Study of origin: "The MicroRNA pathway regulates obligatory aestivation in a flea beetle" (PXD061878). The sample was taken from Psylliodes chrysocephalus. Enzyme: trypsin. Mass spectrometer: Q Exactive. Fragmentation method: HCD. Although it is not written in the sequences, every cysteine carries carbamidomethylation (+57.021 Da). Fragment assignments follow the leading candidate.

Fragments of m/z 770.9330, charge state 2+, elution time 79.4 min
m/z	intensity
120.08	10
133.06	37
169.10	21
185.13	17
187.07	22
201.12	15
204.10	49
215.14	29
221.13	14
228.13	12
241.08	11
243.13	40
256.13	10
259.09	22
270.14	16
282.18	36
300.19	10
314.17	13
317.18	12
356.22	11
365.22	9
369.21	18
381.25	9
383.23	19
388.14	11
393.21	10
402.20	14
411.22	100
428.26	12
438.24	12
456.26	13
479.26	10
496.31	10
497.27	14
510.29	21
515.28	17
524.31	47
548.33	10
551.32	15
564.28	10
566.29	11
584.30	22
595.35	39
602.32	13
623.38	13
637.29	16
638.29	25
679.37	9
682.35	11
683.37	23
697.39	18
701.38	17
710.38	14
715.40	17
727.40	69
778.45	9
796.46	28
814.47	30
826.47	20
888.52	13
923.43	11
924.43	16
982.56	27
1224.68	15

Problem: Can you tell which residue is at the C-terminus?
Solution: Asparagine, i.e. N.

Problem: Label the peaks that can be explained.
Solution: 133.06 -> y1, 187.07 -> y2-NH3, 201.12 -> b2, 204.10 -> y2, 270.14 -> b3-H2O, 282.18 -> int. PAL, 300.19 -> int. SIV, 314.17 -> int. ALE, 317.18 -> y3, 356.22 -> int. LEL, 369.21 -> b4-H2O, 381.25 -> int. IVPA, 402.20 -> int. SSVQ, 411.22 -> int. PALE, 497.27 -> b5-H2O, 515.28 -> b5, 524.31 -> int. PALEL, 584.30 -> b6-H2O, 595.35 -> int. PALELA, 602.32 -> b6, 697.39 -> b7-H2O, 710.38 -> y7-NH3, 715.40 -> b7, 727.40 -> y7, 796.46 -> b8-H2O, 814.47 -> b8, 826.47 -> y8, 982.56 -> b10, 1224.68 -> b12

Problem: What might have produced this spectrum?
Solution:
  ISSVQSIVPALELAN (confidence 98%)

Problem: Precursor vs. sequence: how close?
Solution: Taking 770.9327 as the calculated m/z, the error equals +0.4 ppm.

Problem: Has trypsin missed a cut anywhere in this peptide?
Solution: No.

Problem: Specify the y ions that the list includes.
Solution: y1, y2, y3, y7 and y8.